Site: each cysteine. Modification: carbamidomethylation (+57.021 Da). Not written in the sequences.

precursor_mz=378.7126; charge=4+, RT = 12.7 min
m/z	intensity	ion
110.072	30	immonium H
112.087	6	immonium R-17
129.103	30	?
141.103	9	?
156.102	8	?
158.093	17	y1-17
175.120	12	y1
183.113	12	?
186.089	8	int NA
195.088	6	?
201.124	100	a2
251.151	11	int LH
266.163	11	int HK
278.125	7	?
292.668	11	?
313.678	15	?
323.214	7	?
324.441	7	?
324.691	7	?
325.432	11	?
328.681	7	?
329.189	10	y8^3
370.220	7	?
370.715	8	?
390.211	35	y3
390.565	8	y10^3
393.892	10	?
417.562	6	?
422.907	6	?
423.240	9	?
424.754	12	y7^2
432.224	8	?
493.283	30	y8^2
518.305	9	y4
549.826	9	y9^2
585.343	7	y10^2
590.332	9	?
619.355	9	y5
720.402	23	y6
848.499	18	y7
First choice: DLNALHKTTKSQR
Probability correct: 0.99
Not ruled out: -
Modified residues: none
Calculated monoisotopic mass: 1510.8216 Da
Matched intensity: 65%
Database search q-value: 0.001
From protein: Semenogelin-1 (SEMG1, P04279)
Protein positions: 86-98
Organism: Homo sapiens
Precursor neutral mass: 1510.821 Da
Termini: one end was not made by the enzyme

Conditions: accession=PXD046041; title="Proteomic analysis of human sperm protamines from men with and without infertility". In terms of species, the sample is from Homo sapiens. Hypotonic sperm lysis, reduction/alkylation, HCl acid extraction and TCA precipitation of protamines; SDS-PAGE protamine 1/2 bands digested with trypsin, chymotrypsin or elastase; nanoLC C18 30 min gradient, Orbitrap Fusion Lumos data-dependent MS/MS. The sample: material: sperm; extract: acid-extracted protamines, gel bands of protamine 1 and 2. Protein cleavage by chymotrypsin. Note that the instrument was Orbitrap Fusion Lumos.